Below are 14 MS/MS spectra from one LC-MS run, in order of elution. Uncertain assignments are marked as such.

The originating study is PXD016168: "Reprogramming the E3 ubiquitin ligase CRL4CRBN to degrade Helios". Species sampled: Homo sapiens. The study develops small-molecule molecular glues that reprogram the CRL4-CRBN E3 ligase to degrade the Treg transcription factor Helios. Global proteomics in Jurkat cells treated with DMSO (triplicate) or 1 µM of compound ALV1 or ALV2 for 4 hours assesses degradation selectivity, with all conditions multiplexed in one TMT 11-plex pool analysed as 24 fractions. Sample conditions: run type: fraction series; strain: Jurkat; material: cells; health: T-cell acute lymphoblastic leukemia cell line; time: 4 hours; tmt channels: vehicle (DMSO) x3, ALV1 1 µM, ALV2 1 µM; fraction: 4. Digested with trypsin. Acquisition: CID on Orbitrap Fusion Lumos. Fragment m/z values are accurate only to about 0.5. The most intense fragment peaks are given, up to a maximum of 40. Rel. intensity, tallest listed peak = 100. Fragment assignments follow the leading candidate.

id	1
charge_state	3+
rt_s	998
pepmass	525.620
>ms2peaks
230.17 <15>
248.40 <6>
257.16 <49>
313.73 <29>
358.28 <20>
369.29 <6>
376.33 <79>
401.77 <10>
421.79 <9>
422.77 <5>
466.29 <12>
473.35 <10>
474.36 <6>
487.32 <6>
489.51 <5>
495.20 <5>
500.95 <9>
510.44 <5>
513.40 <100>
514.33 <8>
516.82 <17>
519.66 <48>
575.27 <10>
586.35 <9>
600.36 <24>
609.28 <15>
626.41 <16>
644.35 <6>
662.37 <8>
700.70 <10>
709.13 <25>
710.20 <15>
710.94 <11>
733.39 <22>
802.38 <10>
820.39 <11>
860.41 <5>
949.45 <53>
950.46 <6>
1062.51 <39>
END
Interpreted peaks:
513.40 → y_2
376.33 → y_1
949.45 → b_7
257.16 → y_2(2+)
519.66 → p-18(3+)
1062.51 → b_8
313.73 → y_3(2+)
733.39 → b_5
358.28 → y_1-18 or b_5-18(2+)
626.41 → y_3
609.28 → y_9(2+) or y_3-17
466.29 → b_7-18(2+)
820.39 → b_6
401.77 → b_6-18(2+)
575.27 → b_3
802.38 → b_6-18
500.95 → y_7(2+)
421.79 → y_5(2+)
514.33 → y_2 M+1
662.37 → b_4
644.35 → b_4-18
950.46 → b_7 M+1
Possible peptides:
- [+229.1629]-ESESASELHK[+229.1629]	0.99
Mods: a TMT 6/10/11-plex tag on the N-terminus and a TMT 6/10/11-plex tag on K10 | Matched intensity: 75% | Bonds covered: 7 of 9 | Organism: Homo sapiens

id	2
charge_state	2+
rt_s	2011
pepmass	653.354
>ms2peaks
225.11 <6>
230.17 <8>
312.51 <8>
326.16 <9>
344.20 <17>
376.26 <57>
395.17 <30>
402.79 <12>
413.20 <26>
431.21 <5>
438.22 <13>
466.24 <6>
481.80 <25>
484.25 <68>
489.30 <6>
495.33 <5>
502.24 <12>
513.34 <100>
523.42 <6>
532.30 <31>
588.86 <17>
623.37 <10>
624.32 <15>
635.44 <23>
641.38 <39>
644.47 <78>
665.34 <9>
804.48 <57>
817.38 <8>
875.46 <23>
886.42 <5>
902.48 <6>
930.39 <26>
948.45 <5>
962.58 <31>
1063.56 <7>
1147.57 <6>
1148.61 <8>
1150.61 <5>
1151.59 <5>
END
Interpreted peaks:
513.34 → y_2
644.47 → p-18(2+)
484.25 → b_5-18
804.48 → y_4
376.26 → y_1
641.38 → y_3
532.30 → y_7(2+)
962.58 → y_6
413.20 → b_4-18
930.39 → b_8
481.80 → y_6(2+)
875.46 → y_5
344.20 → b_3
588.86 → y_8(2+)
624.32 → y_3-17
438.22 → y_5(2+)
502.24 → b_5
402.79 → y_4(2+)
623.37 → y_3-18
665.34 → b_6
326.16 → b_3-18
1063.56 → y_7
902.48 → a_8
523.42 → y_7-18(2+)
225.11 → b_2-18
431.21 → b_4
495.33 → y_2-18
Possible peptides:
- [+42.0106]-SLTSAYQHK[+229.1629]	0.99
Mods: acetylation on the N-terminus and a TMT 6/10/11-plex tag on K9 | Matched intensity: 85% | Bonds covered: 8 of 8 | Organism: Homo sapiens

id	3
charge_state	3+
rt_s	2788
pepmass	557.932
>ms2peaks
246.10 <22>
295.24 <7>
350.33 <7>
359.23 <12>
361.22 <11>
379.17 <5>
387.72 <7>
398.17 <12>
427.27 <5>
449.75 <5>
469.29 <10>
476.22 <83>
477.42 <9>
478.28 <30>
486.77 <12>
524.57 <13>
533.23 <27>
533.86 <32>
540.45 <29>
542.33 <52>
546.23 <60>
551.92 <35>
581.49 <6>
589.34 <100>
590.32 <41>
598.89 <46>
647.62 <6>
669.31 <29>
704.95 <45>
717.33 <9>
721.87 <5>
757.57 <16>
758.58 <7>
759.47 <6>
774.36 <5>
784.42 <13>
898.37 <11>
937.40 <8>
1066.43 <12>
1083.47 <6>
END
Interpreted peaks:
589.34 → y_5
476.22 → y_4
542.33 → b_7(2+)
598.89 → b_8(2+)
704.95 → b_10-18(2+)
590.32 → y_5 M+1
551.92 → p-18(3+)
478.28 → b_6(2+)
669.31 → b_3
540.45 → b_2
533.23 → b_7-18(2+)
246.10 → y_2
784.42 → b_4
359.23 → y_6(2+)
898.37 → b_5
361.22 → y_3
469.29 → b_6-18(2+)
477.42 → y_4 M+1
717.33 → y_6
937.40 → b_6-18
387.72 → y_7(2+)
295.24 → y_5(2+)
350.33 → y_6-18(2+)
1083.47 → b_7
449.75 → b_5(2+)
774.36 → y_7
Possible peptides:
- [+229.1629]-FYEDNGQLDDAR	0.99
Mods: a TMT 6/10/11-plex tag on the N-terminus | Matched intensity: 77% | Bonds covered: 9 of 11 | Organism: Homo sapiens

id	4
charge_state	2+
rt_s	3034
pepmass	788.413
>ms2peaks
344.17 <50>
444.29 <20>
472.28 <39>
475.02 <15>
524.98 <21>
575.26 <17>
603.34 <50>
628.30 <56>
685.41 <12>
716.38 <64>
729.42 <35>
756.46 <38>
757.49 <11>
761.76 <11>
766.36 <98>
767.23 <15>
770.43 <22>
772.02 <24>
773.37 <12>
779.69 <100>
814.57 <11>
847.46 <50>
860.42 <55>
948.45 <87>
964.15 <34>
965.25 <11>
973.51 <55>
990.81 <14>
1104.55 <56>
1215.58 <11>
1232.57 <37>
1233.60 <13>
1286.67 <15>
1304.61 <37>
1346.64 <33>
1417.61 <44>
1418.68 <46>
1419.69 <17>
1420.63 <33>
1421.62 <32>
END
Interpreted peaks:
779.69 → p-18(2+)
948.45 → b_6
716.38 → b_4
628.30 → y_6
1104.55 → y_10
860.42 → y_8
973.51 → y_9
603.34 → b_3
344.17 → b_1
847.46 → b_5
472.28 → b_2
1304.61 → b_10
1232.57 → y_11
729.42 → y_7
444.29 → a_2
575.26 → a_3
1286.67 → b_10-18
1215.58 → b_9-18 or y_11-17
Possible peptides:
- [+229.1629]-NQMLMTPTSAPR	0.99
Mods: a TMT 6/10/11-plex tag on the N-terminus | Matched intensity: 59% | Bonds covered: 7 of 11 | Organism: Homo sapiens

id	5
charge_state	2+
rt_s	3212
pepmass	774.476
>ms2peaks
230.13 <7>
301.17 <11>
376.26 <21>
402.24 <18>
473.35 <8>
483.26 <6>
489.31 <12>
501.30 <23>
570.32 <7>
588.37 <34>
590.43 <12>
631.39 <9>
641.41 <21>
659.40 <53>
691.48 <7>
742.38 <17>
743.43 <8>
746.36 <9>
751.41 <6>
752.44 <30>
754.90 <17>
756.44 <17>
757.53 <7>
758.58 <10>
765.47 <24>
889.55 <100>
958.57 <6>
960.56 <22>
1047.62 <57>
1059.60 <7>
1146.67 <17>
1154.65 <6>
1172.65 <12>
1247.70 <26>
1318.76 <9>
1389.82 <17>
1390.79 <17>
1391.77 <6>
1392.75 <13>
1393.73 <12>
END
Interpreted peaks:
889.55 → y_6
1047.62 → y_8
659.40 → b_5
588.37 → b_4
1247.70 → y_10
765.47 → p-18(2+)
501.30 → b_3
960.56 → y_7
376.26 → y_1
641.41 → b_5-18
402.24 → b_2
756.44 → b_6
1146.67 → y_9
590.43 → y_3
1172.65 → b_10
489.31 → y_2
301.17 → b_1
631.39 → a_5
473.35 → a_3
757.53 → b_6 M+1
691.48 → y_4
570.32 → b_4-18
1059.60 → b_9
483.26 → b_3-18
958.57 → b_8
1154.65 → b_10-18
Possible peptides:
- [+229.1629]-ATVSAPTTTLK[+229.1629]	0.99
Mods: a TMT 6/10/11-plex tag on the N-terminus and a TMT 6/10/11-plex tag on K11 | Matched intensity: 75% | Bonds covered: 10 of 10 | Organism: Homo sapiens

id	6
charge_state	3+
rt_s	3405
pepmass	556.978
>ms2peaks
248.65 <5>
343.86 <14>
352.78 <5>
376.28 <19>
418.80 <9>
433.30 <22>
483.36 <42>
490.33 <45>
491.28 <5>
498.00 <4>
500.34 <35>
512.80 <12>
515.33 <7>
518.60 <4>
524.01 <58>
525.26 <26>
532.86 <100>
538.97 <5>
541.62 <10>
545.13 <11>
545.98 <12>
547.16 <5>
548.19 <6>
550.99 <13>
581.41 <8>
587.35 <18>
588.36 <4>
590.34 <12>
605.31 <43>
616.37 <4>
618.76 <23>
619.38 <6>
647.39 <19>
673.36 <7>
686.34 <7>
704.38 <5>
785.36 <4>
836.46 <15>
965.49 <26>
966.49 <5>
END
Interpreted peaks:
532.86 → b_8(2+)
524.01 → b_8-18(2+)
490.33 → y_3
605.31 → y_4
483.36 → b_7(2+)
965.49 → b_7
618.76 → b_10(2+)
433.30 → y_2
647.39 → b_11(2+)
376.28 → y_1
587.35 → y_4-18
836.46 → b_6
550.99 → p-18(3+)
590.34 → b_9(2+)
418.80 → b_6(2+)
581.41 → b_9-18(2+)
515.33 → b_3
686.34 → y_5-18
673.36 → b_5
352.78 → y_5(2+)
704.38 → y_5
966.49 → b_7 M+1
491.28 → y_3 M+1
616.37 → b_4
Possible peptides:
- [+229.1629]-TLATGYEVDGGK[+229.1629]	0.99
Mods: a TMT 6/10/11-plex tag on the N-terminus and a TMT 6/10/11-plex tag on K12 | Matched intensity: 76% | Bonds covered: 9 of 11 | Organism: Homo sapiens

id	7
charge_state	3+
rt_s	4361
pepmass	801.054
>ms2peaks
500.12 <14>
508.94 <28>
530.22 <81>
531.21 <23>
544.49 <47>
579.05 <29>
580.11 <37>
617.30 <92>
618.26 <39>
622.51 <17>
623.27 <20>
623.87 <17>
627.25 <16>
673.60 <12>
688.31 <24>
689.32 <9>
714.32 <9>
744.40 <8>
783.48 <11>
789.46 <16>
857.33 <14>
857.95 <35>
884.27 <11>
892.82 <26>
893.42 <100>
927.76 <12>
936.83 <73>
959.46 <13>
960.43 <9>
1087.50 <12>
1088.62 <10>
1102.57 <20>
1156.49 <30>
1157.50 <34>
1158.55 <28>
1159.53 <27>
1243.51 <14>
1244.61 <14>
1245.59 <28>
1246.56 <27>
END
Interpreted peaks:
893.42 → b_16(2+)
617.30 → y_5
530.22 → y_4
936.83 → b_17(2+)
544.49 → b_9(2+) or b_2
618.26 → y_5 M+1
580.11 → b_10(2+)
1156.49 → y_10
579.05 → y_10(2+)
1245.59 → b_11
688.31 → y_6
531.21 → y_4 M+1
623.27 → b_11(2+)
622.51 → y_11(2+)
857.33 → b_15(2+)
1243.51 → y_11
959.46 → b_7
1087.50 → b_9
783.48 → b_5-18 or y_7-18
1088.62 → b_9 M+1
689.32 → y_6 M+1
960.43 → b_7 M+1
744.40 → b_4
Possible peptides:
- [+229.1629]-QWEAGSAGAASPEELASPEER	0.99
Mods: a TMT 6/10/11-plex tag on the N-terminus | Matched intensity: 68% | Bonds covered: 8 of 20 | Organism: Homo sapiens

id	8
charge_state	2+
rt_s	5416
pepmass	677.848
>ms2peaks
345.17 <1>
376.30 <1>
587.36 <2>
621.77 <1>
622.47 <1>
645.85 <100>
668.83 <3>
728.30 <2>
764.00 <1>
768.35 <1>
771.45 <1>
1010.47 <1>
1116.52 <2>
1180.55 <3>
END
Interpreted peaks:
1180.55 → b_8
668.83 → p-18(2+)
587.36 → b_3
768.35 → y_6
771.45 → b_5
345.17 → b_1
1010.47 → y_8
Possible peptides:
- [+229.1629]-DLEALM[+15.9949]FDR	0.90
Mods: a TMT 6/10/11-plex tag on the N-terminus and oxidation on M6 | Matched intensity: 11% | Bonds covered: 4 of 8 | Organism: Homo sapiens

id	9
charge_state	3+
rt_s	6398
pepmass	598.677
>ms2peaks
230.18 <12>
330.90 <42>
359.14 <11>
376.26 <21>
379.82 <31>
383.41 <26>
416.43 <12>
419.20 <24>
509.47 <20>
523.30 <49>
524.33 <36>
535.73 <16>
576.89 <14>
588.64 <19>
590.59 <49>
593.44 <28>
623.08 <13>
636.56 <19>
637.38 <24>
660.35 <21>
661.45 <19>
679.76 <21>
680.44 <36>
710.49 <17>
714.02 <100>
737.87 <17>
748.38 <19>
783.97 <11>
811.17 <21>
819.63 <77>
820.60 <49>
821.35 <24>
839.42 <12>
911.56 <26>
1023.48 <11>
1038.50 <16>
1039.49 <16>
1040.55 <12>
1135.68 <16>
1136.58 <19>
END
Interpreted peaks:
523.30 → y_2
330.90 → y_3(2+)
383.41 → b_4(2+)
376.26 → y_1
660.35 → y_3
636.56 → b_9(2+)
748.38 → b_4-17
359.14 → y_1-17
Possible peptides:
- [+229.1629]-QMLYQAGLHFK[+229.1629]	0.90
Mods: a TMT 6/10/11-plex tag on the N-terminus and a TMT 6/10/11-plex tag on K11 | Matched intensity: 20% | Bonds covered: 4 of 10 | Organism: Homo sapiens

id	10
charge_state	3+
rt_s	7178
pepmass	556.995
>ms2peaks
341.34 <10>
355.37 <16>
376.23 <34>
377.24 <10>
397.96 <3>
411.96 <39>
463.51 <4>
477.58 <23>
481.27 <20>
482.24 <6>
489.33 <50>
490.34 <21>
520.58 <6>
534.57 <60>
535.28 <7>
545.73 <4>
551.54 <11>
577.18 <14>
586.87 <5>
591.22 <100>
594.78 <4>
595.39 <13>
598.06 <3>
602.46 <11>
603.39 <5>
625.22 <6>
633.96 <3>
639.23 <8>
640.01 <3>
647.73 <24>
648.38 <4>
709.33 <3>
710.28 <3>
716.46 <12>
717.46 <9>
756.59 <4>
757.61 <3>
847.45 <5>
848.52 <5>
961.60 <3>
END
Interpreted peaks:
591.22 → b_8(2+)
534.57 → b_7(2+)
489.33 → y_2
411.96 → b_5(2+)
376.23 → y_1
647.73 → b_9(2+)
477.58 → b_6(2+)
490.34 → y_2 M+1
481.27 → b_2
355.37 → b_4(2+)
716.46 → y_4
602.46 → y_3
377.24 → y_1 M+1
482.24 → b_2 M+1
603.39 → y_3 M+1
847.45 → y_5
594.78 → y_8(2+)
709.33 → b_4
Possible peptides:
- [+229.1629]-NHPMLMNLLK[+229.1629]	0.99
Mods: a TMT 6/10/11-plex tag on the N-terminus and a TMT 6/10/11-plex tag on K10 | Matched intensity: 77% | Bonds covered: 7 of 9 | Organism: Homo sapiens

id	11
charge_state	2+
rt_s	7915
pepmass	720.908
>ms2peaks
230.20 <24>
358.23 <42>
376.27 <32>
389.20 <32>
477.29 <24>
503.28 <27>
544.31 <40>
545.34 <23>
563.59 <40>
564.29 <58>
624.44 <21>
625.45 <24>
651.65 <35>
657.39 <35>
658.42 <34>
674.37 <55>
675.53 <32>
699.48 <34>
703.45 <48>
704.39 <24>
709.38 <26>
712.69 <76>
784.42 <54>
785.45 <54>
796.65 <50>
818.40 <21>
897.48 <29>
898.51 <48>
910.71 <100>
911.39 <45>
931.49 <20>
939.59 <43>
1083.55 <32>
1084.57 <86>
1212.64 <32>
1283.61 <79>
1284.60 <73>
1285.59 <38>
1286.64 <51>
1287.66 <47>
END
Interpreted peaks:
784.42 → y_4
358.23 → b_1
544.31 → b_2
657.39 → b_3
376.27 → y_1
1083.55 → y_6
897.48 → y_5
477.29 → y_2
624.44 → y_3
Possible peptides:
- [+229.1629]-QWLC[+57.0215]FTK[+229.1629]	0.99
Mods: a TMT 6/10/11-plex tag on the N-terminus, carbamidomethylation on C4 and a TMT 6/10/11-plex tag on K7 | Matched intensity: 18% | Bonds covered: 6 of 6 | Organism: Homo sapiens

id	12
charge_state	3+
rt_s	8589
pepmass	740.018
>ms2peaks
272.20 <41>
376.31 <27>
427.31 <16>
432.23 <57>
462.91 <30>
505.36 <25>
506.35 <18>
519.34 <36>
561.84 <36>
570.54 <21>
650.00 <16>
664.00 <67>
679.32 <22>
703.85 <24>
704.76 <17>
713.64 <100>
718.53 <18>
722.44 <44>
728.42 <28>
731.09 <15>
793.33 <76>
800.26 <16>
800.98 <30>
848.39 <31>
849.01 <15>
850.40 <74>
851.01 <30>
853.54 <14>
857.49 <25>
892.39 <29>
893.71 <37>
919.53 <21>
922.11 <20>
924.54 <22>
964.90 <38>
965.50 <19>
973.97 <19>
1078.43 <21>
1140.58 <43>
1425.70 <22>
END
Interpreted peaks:
713.64 → b_12(2+)
793.33 → y_6
850.40 → b_14(2+)
664.00 → b_11(2+)
432.23 → y_3
722.44 → b_6
1140.58 → b_10
272.20 → y_2
964.90 → b_16-18(2+)
893.71 → b_15(2+)
519.34 → y_4
561.84 → b_10-18(2+)
462.91 → b_8(2+)
892.39 → y_7
679.32 → y_5
924.54 → b_8
1425.70 → b_12
1078.43 → y_8
973.97 → b_16(2+)
427.31 → b_7(2+)
853.54 → b_7
Possible peptides:
- [+229.1629]-GGPPLAMASEWVNC[+57.0215]SC[+57.0215]PR	0.99
Mods: a TMT 6/10/11-plex tag on the N-terminus, carbamidomethylation on C14 and carbamidomethylation on C16 | Matched intensity: 67% | Bonds covered: 10 of 17 | Organism: Homo sapiens

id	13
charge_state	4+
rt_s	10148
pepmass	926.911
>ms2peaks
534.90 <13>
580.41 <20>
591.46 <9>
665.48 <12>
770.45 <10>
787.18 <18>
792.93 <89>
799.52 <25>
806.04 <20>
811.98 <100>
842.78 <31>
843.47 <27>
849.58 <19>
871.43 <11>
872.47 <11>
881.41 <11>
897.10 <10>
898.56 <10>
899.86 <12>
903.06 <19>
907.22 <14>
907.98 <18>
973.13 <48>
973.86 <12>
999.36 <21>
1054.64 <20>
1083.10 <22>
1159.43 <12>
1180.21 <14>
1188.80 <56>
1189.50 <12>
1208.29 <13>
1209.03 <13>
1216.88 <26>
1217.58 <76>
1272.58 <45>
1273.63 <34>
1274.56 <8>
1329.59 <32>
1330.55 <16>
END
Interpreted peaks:
811.98 → y_19(3+)
792.93 → y_18(3+)
1188.80 → y_18(2+)
973.13 → y_14(2+)
1272.58 → b_8
1329.59 → b_9
842.78 → y_12(2+)
1216.88 → y_19(2+)
799.52 → b_12(2+)
1083.10 → y_16(2+)
999.36 → b_6
1054.64 → y_15(2+)
903.06 → y_21(3+)
849.58 → y_20(3+)
1330.55 → b_9 M+1
907.22 → y_13(2+)
1159.43 → b_7
665.48 → b_9(2+)
871.43 → b_5
898.56 → y_13-18(2+)
770.45 → b_4
Possible peptides:
- [+229.1629]-FFDMTQC[+57.0215]IGPNGYMEPYC[+57.0215]STAC[+57.0215]MNSHK[+229.1629]	0.90
Mods: a TMT 6/10/11-plex tag on the N-terminus, carbamidomethylation on C7, carbamidomethylation on C18, carbamidomethylation on C22 and a TMT 6/10/11-plex tag on K27 | Matched intensity: 65% | Bonds covered: 11 of 26 | Organism: Homo sapiens

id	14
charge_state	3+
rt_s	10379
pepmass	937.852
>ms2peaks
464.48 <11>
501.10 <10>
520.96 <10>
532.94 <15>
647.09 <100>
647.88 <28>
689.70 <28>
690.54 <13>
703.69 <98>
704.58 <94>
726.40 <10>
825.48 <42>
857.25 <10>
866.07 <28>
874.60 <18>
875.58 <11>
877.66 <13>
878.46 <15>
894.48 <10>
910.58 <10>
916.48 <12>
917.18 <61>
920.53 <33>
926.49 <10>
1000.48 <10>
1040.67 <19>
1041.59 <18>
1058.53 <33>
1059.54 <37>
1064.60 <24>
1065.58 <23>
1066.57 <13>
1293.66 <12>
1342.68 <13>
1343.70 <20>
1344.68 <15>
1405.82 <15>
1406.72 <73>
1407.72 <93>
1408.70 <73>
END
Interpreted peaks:
647.09 → b_10(2+)
703.69 → b_11(2+) or y_11(2+)
1406.72 → y_11
1058.53 → b_8
1064.60 → y_7
874.60 → b_15(2+)
532.94 → y_7(2+)
1405.82 → b_11
877.66 → y_14(2+)
Possible peptides:
- [+229.1629]-GDEVTITLPHIPGSTPPM[+15.9949]TVFK[+229.1629]	0.60